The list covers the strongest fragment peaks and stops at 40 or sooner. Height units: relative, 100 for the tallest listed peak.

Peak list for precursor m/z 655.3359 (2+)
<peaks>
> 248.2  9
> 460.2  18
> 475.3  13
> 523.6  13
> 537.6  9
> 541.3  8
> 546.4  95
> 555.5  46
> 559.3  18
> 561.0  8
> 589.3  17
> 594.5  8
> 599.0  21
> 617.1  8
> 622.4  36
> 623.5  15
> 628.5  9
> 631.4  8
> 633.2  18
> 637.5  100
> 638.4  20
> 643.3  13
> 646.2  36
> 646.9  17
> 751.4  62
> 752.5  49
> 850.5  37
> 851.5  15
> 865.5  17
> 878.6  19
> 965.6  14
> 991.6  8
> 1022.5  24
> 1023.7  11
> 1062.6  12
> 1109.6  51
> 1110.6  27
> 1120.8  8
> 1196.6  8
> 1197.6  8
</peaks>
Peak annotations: 248.2: y2+; 460.2: b5+; 475.3: y4+; 541.3: b6-H2O+; 546.4: y10-H2O++; 555.5: y10++; 559.3: b6+; 599.0: y11++; 622.4: y5+; 623.5: y5+ 13C; 646.2: precursor-H2O++; 751.4: y6+; 850.5: y7+; 851.5: y7+ 13C; 965.6: y8+; 1022.5: y9+; 1062.6: b10+; 1109.6: y10+; 1110.6: y10+ 13C; 1196.6: y11+; 1197.6: y11+ 13C
Peptide call: LSSGDVEFNITK
Match probability: 0.99
Other contenders: none in contention
Modified residues: none
Monoisotopic mass: 1308.6561 Da
Precursor error: +0.8 ppm
Share of listed intensity explained: 61%
Bond coverage: 9 of 11
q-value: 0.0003
Measured neutral mass: 1308.657 Da
Stretches of unproven order: N9-I10, T11-K12

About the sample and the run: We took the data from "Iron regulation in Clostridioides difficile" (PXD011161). The biological source of the sample is Clostridioides difficile 050-P50-2011. Recorded for this sample: material: cells (cytoplasmic proteome); genotype: wild type; treatment: high iron; dose: 15 µM iron; time: exponential growth phase; medium: Clostridium difficile minimal medium (CDMM). Proteins were digested with trypsin. Peptides were fragmented with CID and the spectra were recorded on LTQ Orbitrap Elite. Fragments were measured at unit resolution, so match them within 0.5 m/z.